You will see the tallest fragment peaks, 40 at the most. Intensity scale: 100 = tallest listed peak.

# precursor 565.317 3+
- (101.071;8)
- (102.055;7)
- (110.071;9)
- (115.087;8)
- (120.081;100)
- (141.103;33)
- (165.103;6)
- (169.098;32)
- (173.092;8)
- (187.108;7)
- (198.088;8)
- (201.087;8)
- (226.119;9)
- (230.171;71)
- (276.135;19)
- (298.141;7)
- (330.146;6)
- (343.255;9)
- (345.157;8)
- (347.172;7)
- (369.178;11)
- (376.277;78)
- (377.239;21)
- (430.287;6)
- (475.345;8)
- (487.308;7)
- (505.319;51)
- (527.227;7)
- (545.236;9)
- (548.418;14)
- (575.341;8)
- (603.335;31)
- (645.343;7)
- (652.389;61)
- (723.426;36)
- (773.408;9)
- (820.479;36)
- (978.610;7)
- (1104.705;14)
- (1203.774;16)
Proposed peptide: EAFQSVVLPAFEK(+229.16) (99%)
Modified residues: a TMT 6/10/11-plex tag on K13
Explained intensity: 72%
Bonds covered: 6 of 12
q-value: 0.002
Protein: Enhancer of mRNA-decapping protein 4 (EDC4, Q6P2E9)
Precursor neutral mass: 1692.929 Da
Identified fragments: 101.071 Imm-Q, 102.055 a1, 120.081 Imm-F, 141.103 internal-PA-CO, 169.098 internal-PA, 173.092 a2, 187.108 internal-SV, 201.087 b2, 230.171 whole tag, 276.135 internal-FQ, 330.146 b3-H2O, 347.172 internal-AFQ, 376.277 y1, 487.308 y2-H2O, 505.319 y2, 545.236 b5-H2O, 652.389 y3, 723.426 y4, 820.479 y5

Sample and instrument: This one is from Homo sapiens. Experimental condition: strain: iPSC line with NKX2-1 GFP and SFTPC tdTomato reporters; material: iPSC-derived alveolar epithelial type 2 cells; genotype: doxycycline-inducible KRAS G12D in AAVS1; extract: whole proteome; tmt mix: doxycycline vs vehicle. Digestion: trypsin. Instrument for these spectra: Q Exactive HF-X. Multiply charged fragments may be listed at their singly charged m/z, since the data were charge-deconvoluted.